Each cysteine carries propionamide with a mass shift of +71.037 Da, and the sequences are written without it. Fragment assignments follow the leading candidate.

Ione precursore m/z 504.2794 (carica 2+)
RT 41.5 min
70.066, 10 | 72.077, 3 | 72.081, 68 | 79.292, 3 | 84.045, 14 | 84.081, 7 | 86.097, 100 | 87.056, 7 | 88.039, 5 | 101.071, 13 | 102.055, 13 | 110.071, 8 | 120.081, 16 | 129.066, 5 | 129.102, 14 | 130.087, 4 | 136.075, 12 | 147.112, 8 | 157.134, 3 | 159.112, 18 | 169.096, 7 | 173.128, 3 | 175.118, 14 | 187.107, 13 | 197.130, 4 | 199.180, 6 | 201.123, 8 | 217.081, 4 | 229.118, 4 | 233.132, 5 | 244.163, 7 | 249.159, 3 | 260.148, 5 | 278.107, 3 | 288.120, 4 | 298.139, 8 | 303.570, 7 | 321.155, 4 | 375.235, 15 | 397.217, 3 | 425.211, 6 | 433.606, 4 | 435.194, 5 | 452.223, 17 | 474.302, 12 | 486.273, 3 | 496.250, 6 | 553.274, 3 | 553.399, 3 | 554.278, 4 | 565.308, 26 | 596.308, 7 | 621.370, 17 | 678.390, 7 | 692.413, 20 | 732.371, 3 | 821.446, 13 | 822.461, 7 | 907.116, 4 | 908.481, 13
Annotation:
y1	175.118
y3	375.235
y4	474.302
y5	621.370
y6	692.413
y7	821.446
y8	908.481
b2	187.107
b2-H2O	169.096
b3-H2O	298.139
a2	159.112
int. SI-CO	173.128
int. SI	201.123
int. SE	217.081
int. SEA	288.120
immonium V	72.081
immonium E-H2O	84.045
immonium L/I	86.097
immonium E	102.055
immonium F	120.081
Match: VSEAFVSIR, probability 0.99
Modified residues: none
Explained intensity: 60%
Protein's organism: Bos taurus
Stretches of unproven order: S7-I8

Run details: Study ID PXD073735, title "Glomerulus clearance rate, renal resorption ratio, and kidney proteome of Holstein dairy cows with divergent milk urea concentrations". This one is from Bos taurus. Kidney cortex and medulla powder was lysed, separated by SDS-PAGE, and each lane cut into 10 slices for in-gel trypsin digestion. Peptides were run on EASY-nLC 1200 C18 nanoLC with a Q Exactive HF Orbitrap; slice data merged per animal. Sample details: strain: German Holstein; material: kidney cortex and medulla; medium: total mixed ration, 15% crude protein. Protein cleavage by trypsin. The instrument used was Q Exactive HF.